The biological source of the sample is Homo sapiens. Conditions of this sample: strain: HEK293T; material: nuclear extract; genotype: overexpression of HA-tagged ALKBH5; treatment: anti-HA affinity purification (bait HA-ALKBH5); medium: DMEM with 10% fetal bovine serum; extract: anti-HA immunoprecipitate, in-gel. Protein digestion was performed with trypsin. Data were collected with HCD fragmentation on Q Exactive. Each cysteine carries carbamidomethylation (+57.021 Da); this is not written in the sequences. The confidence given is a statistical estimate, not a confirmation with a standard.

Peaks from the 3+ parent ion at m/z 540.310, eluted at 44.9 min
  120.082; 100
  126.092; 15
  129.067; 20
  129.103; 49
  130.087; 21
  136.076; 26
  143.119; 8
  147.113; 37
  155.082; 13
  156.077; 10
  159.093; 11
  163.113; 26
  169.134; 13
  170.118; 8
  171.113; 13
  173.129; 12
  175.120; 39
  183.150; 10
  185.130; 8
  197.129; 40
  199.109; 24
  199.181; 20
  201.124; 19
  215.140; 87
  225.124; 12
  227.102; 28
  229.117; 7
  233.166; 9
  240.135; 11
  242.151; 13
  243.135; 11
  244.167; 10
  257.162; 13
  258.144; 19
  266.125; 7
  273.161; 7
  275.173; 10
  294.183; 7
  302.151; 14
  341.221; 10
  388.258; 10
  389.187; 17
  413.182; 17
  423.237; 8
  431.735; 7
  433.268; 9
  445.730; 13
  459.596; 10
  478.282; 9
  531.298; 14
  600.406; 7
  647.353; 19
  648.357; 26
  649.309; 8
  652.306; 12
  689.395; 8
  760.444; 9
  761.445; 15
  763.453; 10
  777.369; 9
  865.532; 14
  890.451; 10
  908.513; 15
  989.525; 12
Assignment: EIPEWVHQLVIQK - 0.99
Elemental formula: C76H119N19O20 | Calculated monoisotopic mass: 1617.8879 Da | Taxon: Homo sapiens | Precursor neutral mass: 1617.908 Da | Peptide ends: one end was not made by the enzyme | Order taken from the database: E1-I2, P3-V6, H7-Q8
Fragment matches:
y1-H2O	129.103
y1-NH3	130.087
y1	147.113
W immonium	159.093
a2	215.140
b2-H2O	225.124
b2	243.135
y4(2+)	244.167
y2-H2O	257.162
y2-NH3	258.144
y2	275.173
internal QLV	341.221
y3	388.258
internal PEW	413.182
y7(2+)	433.268
y11(3+)	459.596
internal VHQL	478.282
y5	600.406
internal PEWVH	649.309
internal PEWVHQ	777.369
y7	865.532